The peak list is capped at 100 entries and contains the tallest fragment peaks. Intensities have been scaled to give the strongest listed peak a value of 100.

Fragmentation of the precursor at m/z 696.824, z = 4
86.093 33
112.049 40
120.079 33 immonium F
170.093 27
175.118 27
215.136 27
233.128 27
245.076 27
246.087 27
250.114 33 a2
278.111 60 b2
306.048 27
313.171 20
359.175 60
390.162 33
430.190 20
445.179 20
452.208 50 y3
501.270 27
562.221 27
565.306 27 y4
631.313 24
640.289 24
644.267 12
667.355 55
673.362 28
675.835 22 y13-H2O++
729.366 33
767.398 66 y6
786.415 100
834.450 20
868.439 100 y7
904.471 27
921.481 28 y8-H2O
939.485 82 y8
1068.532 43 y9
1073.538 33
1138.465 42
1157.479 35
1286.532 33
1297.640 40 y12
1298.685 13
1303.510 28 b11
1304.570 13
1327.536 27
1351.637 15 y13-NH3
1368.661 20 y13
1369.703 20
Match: NYTPYEGDESFLAGATEATTTLW(kyn)DK (possible)
Precursor neutral mass: 2783.267 Da

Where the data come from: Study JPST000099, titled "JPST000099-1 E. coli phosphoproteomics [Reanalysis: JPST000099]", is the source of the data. The specimen is from Escherichia coli. Experimental condition: extract: phosphopeptide enrichment. The digest was prepared with trypsin. Data were collected on TripleTOF 5600.